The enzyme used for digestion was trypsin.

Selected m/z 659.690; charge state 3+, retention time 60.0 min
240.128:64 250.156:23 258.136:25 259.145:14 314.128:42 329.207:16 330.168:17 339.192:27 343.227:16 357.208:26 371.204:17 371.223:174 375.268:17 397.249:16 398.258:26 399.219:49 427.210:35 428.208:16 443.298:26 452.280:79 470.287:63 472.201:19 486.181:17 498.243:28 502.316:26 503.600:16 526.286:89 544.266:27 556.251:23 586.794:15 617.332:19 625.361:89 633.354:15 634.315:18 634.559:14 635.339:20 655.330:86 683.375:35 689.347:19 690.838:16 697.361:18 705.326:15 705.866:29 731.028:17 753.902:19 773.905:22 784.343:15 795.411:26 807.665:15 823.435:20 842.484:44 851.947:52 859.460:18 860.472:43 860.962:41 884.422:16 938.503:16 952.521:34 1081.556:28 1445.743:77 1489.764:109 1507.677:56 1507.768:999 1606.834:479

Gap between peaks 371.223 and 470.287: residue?
The observed gap, 99.064, agrees with the residue mass of valine (V), 99.068.

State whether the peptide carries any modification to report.
No.

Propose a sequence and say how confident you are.
GSIIVPTDLENNVVELHK
Reliability: near certain

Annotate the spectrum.
1507.768 is y13, 1606.834 is y14, 371.223 is b4, 1489.764 is y13-H2O, 526.286 is y4, 625.361 is y5, 655.330 is y11^2+, 452.280 is b5-H2O, 470.287 is b5, 851.947 is y15-NH3^2+, 860.472 is y15^2+, 952.521 is y8, 705.866 is y12^2+, 1081.556 is y9, 795.411 is y14-NH3^2+, 472.201 is int DLEN, 697.361 is y12-NH3^2+, 397.249 is y3

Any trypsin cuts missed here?
Count: 0.

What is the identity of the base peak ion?
That's y13 at m/z 1507.768, in other words the last 13 residues (PTDLENNVVELHK), charge 1+.